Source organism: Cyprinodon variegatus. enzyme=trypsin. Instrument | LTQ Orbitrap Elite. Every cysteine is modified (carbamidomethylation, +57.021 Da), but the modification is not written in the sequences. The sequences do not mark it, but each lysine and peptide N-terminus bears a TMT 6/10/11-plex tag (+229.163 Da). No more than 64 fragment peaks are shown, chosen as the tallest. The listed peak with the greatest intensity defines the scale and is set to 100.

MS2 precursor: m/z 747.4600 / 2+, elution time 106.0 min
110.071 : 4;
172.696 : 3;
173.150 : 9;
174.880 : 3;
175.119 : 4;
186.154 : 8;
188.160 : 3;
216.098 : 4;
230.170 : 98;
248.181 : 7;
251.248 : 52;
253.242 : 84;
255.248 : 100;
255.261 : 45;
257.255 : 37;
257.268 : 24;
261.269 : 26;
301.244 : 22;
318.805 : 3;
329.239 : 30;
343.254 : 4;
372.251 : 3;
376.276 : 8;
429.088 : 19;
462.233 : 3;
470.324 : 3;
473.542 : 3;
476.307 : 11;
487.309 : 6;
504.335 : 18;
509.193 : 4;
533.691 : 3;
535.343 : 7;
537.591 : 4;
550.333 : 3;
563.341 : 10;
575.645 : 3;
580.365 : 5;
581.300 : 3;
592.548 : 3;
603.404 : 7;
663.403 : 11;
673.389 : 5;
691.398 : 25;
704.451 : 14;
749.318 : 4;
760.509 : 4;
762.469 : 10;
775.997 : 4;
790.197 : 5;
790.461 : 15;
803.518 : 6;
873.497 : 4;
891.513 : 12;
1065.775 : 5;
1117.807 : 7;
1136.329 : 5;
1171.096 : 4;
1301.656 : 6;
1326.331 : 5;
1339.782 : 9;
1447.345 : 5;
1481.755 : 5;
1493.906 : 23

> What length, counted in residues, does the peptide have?
Residue count: 9.

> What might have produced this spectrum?
VFSQVTVQK
Confidence: 0.99

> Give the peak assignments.
intact tag (230.170) | a1 (301.244) | b1 (329.239) | y1 (376.276) | int(FSQV) (462.233) | b2 (476.307) | y2-NH3 (487.309) | y2 (504.335) | a3 (535.343) | b3 (563.341) | y3 (603.404) | a4 (663.403) | b4-H2O (673.389) | b4 (691.398) | y4 (704.451) | a5 (762.469) | b5 (790.461) | y5 (803.518) | b6-H2O (873.497) | b6 (891.513) | parent (1493.906)